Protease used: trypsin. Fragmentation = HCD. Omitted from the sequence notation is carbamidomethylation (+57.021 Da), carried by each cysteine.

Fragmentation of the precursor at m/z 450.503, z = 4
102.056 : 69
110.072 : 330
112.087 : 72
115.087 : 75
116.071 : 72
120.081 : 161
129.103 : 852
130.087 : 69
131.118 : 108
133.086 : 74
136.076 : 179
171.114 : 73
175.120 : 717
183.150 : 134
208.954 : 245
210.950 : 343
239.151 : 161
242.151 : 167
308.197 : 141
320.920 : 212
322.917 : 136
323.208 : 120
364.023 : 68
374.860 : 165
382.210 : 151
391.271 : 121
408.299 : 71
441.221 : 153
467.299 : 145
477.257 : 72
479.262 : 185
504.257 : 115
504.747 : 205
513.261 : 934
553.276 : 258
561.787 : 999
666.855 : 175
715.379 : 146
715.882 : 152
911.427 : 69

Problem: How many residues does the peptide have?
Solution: Number of residues: 15.

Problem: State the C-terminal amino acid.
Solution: Residue: arginine (R).

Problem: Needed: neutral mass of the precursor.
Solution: Neutral mass: 1797.983 Da; formula: (m/z − 1.00728) × 4.

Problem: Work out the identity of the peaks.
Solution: y9²⁺ (561.79), y8²⁺ (513.26), y1 (175.12), imm H (110.07), y9-NH3²⁺ (553.28), y8-NH3²⁺ (504.75), y11²⁺ (666.86), b2 (242.15), y9³⁺ (374.86), y3 (441.22), y12²⁺ M+1 (715.88), y12²⁺ (715.38), b4 (467.30), int(PPL) (308.20), int(KPP) (323.21), y8-H2O²⁺ (504.26), y12³⁺ (477.26), imm R-NH3 (112.09), y7-NH3 (911.43), imm E (102.06)

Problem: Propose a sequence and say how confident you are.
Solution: IQKPPLPPTTERHER
Probability: 99%

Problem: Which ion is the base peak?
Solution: It is y9²⁺ at m/z 561.787: the last 9 residues (PPTTERHER), charge 2+.

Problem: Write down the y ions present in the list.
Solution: y1, y3, y8, y9, y11 and y12.

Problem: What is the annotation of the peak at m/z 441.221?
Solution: m/z: 441.221 | Ion: y3 | Description: the last 3 residues (HER), charge 1+

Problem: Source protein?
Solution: Lymphocyte cytosolic protein 2 (LCP2, Q13094), residues 282 to 296.